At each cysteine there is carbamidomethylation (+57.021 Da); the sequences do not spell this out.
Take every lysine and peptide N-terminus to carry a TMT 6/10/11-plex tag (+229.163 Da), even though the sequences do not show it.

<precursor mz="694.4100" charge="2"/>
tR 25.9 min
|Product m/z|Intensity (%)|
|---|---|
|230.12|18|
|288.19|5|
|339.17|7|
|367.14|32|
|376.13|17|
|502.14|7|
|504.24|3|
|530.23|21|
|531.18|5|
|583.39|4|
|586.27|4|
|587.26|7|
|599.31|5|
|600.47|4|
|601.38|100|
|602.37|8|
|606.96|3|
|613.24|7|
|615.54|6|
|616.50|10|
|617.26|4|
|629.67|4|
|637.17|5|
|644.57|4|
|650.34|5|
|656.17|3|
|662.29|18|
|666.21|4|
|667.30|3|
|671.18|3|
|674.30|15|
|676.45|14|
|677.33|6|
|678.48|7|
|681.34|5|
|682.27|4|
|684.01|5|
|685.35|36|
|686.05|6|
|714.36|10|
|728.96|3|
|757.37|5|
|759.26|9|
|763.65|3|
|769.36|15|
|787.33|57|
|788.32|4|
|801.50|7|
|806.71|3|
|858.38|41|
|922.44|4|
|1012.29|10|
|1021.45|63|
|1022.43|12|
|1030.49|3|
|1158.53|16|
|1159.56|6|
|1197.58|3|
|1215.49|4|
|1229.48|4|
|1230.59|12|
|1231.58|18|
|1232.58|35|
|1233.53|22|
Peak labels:
| m/z | ion |
|---|---|
| 376.13 | y1 |
| 504.24 | y2 |
| 601.38 | y3 |
| 714.36 | y4 |
| 801.50 | y5 |
| 858.38 | y6 |
| 1021.45 | y7 |
| 367.14 | b1 |
| 530.23 | b2 |
| 587.26 | b3 |
| 674.30 | b4 |
| 787.33 | b5 |
| 656.17 | b4-H2O |
| 769.36 | b5-H2O |
| 339.17 | a1 |
| 759.26 | a5 |
| 685.35 | parent-H2O^2+ |
| 531.18 | b2 iso1 |
| 602.37 | y3 iso1 |
| 788.32 | b5 iso1 |
| 1022.43 | y7 iso1 |
Peptide call: HYGSLPQK (99%)
Modifications: only the fixed ones | Elemental formula: C58[13C]8H104N14[15N]2O16 | Calculated mass: 1386.8025 Da | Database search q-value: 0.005 | Protein match: Myelin basic protein (MBP, P02686) | Species: Homo sapiens | Measured neutral mass: 1386.805 Da | Residues whose order the peaks leave open: none

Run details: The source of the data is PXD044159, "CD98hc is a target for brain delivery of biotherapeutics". The sample under study is from Homo sapiens. Digestion of the proteins employed trypsin. Spectra were recorded on Orbitrap Fusion using CID fragmentation. The fragment scans are low resolution (about ±0.5 m/z).